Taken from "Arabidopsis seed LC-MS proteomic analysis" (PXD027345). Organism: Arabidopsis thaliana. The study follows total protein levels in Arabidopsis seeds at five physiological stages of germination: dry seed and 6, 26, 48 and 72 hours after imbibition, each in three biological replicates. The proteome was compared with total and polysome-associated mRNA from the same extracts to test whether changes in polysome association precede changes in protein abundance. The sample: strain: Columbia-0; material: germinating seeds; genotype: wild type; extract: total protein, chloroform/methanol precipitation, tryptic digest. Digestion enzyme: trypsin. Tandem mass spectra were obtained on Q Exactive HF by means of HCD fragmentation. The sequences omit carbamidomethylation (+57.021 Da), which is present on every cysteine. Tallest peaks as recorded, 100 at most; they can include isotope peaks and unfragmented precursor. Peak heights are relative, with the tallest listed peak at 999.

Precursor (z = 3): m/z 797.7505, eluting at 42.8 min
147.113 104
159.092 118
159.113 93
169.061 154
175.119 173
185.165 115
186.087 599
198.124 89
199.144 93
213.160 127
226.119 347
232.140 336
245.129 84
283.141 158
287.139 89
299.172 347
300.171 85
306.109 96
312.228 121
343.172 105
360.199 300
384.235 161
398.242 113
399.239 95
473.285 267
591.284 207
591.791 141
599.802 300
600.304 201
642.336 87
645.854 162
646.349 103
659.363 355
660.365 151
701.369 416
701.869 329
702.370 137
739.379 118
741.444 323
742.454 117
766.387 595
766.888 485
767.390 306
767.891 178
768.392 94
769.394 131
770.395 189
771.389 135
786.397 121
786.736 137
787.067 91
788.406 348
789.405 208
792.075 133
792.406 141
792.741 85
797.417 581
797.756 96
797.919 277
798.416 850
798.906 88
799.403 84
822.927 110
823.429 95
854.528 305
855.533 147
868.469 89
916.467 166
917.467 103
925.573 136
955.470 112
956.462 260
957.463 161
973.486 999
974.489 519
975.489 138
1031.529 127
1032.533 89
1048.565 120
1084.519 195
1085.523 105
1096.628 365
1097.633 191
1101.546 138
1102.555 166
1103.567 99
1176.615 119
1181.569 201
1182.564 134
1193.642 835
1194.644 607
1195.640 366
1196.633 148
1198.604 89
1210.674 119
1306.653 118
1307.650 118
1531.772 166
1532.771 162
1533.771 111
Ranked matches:
1. NLRPFLIAGNN[Ammonia-loss]PQGQEWLQGR, probability 85%
PTMs: ammonia loss on N11; Formula: C107H163N33O30; Calculated mass: 2390.2244 Da; Mass error: +2.2 ppm; Cleavages seen: 15 of 20; Protein match: 12S seed storage protein CRB (CRB, P15456); Protein's organism: Arabidopsis thaliana
Interpreted peaks: 159.092 imm W, 175.119 y1, 186.087 int. QG, 198.124 int. PQ-CO, 226.119 int. PQ, 232.140 y2, 245.129 int. PF, 283.141 int. PQG, 299.172 int. LQG, 300.171 int. WL, 343.172 y3-NH3, 360.199 y3, 384.235 b3, 473.285 y4, 591.284 y10-NH3 2+, 591.791 y10-NH3 2+ M+1, 599.802 y10 2+, 600.304 y10 2+ M+1, 642.336 y5-NH3, 645.854 b12 2+, 659.363 y5, 660.365 y5 M+1, 701.369 b13-NH3 2+, 701.869 b13-NH3 2+ M+1, 702.370 b13-NH3 2+ M+2, 741.444 b6, 742.454 b6 M+1, 770.395 y6-H2O, 788.406 y6, 789.405 y6 M+1, 792.075 p-NH3 3+, 792.406 p-NH3 3+ M+1, 792.741 p-NH3 3+ M+2, 854.528 b7, 855.533 b7 M+1, 916.467 y7, 917.467 y7 M+1, 925.573 b8, 955.470 y8-H2O, 956.462 y8-NH3, 957.463 y8-NH3 M+1, 973.486 y8, 974.489 y8 M+1, 975.489 y8 M+2, 1084.519 y9-NH3, 1085.523 y9-NH3 M+1, 1096.628 b10, 1097.633 b10 M+1, 1101.546 y9, 1102.555 y9 M+1, 1103.567 y9 M+2, 1176.615 b11-NH3, 1181.569 y10-NH3, 1182.564 y10-NH3 M+1, 1193.642 b11, 1194.644 b11 M+1, 1195.640 b11 M+2, 1196.633 b11 M+3, 1198.604 y10